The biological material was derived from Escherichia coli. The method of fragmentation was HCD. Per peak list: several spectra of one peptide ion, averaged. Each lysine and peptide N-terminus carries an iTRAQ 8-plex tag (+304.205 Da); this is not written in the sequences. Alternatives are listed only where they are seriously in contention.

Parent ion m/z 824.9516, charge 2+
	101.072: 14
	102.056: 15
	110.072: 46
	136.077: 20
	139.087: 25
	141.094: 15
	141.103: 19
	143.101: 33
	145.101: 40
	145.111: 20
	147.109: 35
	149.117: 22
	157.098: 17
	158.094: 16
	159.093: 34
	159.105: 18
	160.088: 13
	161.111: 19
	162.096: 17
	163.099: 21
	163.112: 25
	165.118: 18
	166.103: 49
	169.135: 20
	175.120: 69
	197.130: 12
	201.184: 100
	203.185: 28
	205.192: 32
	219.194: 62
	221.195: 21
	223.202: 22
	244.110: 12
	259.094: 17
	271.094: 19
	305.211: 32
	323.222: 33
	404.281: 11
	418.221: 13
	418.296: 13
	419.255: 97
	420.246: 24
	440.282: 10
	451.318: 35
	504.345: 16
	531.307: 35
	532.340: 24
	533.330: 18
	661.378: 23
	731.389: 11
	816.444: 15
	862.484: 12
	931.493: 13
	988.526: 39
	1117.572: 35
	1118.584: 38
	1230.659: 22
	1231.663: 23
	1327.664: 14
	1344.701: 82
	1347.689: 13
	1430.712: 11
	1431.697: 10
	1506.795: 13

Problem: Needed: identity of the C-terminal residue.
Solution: Arginine [R].

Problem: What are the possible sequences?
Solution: NIEGTVAEIGWR
How sure: 99%

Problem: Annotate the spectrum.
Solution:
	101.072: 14 none
	102.056: 15 Imm-E
	110.072: 46 none
	136.077: 20 none
	139.087: 25 none
	141.094: 15 none
	141.103: 19 none
	143.101: 33 none
	145.101: 40 none
	145.111: 20 none
	147.109: 35 none
	149.117: 22 none
	157.098: 17 none
	158.094: 16 y1-NH3
	159.093: 34 Imm-W
	159.105: 18 none
	160.088: 13 none
	161.111: 19 none
	162.096: 17 none
	163.099: 21 none
	163.112: 25 none
	165.118: 18 none
	166.103: 49 none
	169.135: 20 none
	175.120: 69 y1
	197.130: 12 none
	201.184: 100 none
	203.185: 28 none
	205.192: 32 none
	219.194: 62 none
	221.195: 21 none
	223.202: 22 none
	244.110: 12 none
	259.094: 17 none
	271.094: 19 none
	305.211: 32 intact tag
	323.222: 33 none
	404.281: 11 none
	418.221: 13 y3
	418.296: 13 none
	419.255: 97 b1
	420.246: 24 none
	440.282: 10 none
	451.318: 35 none
	504.345: 16 a2
	531.307: 35 y4
	532.340: 24 b2
	533.330: 18 none
	661.378: 23 b3
	731.389: 11 y6
	816.444: 15 p-NH3^2
	862.484: 12 none
	931.493: 13 y8
	988.526: 39 y9
	1117.572: 35 y10
	1118.584: 38 b8
	1230.659: 22 y11
	1231.663: 23 b9
	1327.664: 14 none
	1344.701: 82 none
	1347.689: 13 none
	1430.712: 11 none
	1431.697: 10 none
	1506.795: 13 none

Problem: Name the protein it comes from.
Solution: Low conductance mechanosensitive channel YnaI (ynaI, P0AEB5), residues 191 to 202.

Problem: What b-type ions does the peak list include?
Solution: b1, b2, b3, b8 and b9.